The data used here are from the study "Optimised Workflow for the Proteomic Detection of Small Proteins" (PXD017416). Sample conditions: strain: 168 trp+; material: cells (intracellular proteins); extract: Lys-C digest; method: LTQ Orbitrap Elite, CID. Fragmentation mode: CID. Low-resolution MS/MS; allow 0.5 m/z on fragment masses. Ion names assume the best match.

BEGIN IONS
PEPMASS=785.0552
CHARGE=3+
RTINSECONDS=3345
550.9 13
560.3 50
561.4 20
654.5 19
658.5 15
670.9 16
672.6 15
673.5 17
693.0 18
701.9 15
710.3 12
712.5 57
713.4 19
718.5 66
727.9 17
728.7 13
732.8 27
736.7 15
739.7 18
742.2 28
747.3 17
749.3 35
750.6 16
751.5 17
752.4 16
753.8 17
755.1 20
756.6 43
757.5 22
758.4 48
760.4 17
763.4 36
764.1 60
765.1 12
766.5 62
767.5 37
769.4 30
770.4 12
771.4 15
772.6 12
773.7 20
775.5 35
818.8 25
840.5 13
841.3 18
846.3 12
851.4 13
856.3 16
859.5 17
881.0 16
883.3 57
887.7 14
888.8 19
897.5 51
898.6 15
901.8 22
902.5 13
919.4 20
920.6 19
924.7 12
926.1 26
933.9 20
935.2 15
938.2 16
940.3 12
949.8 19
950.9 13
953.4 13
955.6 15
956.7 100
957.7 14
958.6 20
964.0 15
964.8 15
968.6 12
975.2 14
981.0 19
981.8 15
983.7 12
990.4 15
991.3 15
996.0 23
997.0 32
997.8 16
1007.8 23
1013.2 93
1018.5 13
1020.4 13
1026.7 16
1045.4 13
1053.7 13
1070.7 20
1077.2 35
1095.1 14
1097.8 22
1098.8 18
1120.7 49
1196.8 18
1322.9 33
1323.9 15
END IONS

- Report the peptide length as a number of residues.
  It contains 20 residues.

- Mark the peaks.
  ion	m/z
y5	560.3
y5 iso1	561.4
y11²⁺	654.5
y6	673.5
b13-H2O²⁺	775.5
y15²⁺	883.3
b15²⁺	897.5
b16²⁺	926.1
y16²⁺	956.7
b17²⁺	990.4
y17²⁺	1013.2
y9	1020.4
y18²⁺	1077.2
y19²⁺	1120.7

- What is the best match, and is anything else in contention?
  ISQLM(ox)EAEQRMSM(ox)LIGELNK
Estimated confidence: 85%
Alternatives: ISQLM(ox)EAEQRM(ox)SMLIGELNK, 10%

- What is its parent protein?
  UPF0342 protein YheA (yheA, O07542), residues 83 to 102.

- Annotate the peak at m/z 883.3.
  Peak at m/z 883.3, assigned y15²⁺: the last 15 residues (EAEQRMSMLIGELNK), charge 2+.

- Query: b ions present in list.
  b15, b16 and b17.

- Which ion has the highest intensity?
  The annotation at m/z 956.7 is y16²⁺, which stands for the last 16 residues (MEAEQRMSMLIGELNK), charge 2+.